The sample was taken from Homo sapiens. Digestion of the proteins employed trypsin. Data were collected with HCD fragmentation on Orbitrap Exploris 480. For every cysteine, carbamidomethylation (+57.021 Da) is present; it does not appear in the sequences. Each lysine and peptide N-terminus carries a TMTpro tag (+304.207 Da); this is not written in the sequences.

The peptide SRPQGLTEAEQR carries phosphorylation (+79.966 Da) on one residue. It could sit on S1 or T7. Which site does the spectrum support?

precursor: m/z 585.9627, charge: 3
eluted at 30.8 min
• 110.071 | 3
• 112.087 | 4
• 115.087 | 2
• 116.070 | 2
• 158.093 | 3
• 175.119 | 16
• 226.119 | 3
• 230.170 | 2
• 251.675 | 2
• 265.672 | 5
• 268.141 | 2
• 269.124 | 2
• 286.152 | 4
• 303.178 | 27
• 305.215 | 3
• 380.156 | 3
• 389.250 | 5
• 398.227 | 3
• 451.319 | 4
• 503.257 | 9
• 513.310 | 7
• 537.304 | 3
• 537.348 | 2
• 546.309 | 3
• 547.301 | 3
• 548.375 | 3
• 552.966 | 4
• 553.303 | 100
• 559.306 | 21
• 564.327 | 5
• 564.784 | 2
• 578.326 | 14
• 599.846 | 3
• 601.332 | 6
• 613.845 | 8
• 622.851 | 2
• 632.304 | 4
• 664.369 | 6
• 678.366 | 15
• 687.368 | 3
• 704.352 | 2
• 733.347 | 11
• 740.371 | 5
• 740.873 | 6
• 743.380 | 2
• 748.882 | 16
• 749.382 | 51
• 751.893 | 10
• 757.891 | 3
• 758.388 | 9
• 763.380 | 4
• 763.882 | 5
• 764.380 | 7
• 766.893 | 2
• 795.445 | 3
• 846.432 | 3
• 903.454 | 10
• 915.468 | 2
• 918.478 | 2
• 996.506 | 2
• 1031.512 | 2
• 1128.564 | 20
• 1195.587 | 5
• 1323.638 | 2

The site is S1, and the peptide is written S[Phospho]RPQGLTEAEQR. When tested against y_6 at 733.347, y_8 at 903.454 and y_10 at 1128.564, the placement at S1 holds and the placement at T7 does not.

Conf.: 0.99
Ion assignments: {"112.09": "immonium R-NH3", "158.09": "y_1-NH3", "175.12": "y_1", "226.12": "internal PQ", "265.67": "b_2-H3PO4²⁺", "286.15": "y_2-NH3", "303.18": "y_2", "305.22": "cleaved tag", "503.26": "y_4", "553.30": "parent-H3PO4³⁺", "564.78": "y_10²⁺", "578.33": "b_8-H3PO4²⁺", "613.85": "b_9-H3PO4²⁺", "632.30": "y_5", "678.37": "b_10-H3PO4²⁺", "733.35": "y_6", "846.43": "y_7", "903.45": "y_8", "1031.51": "y_9", "1128.56": "y_10"}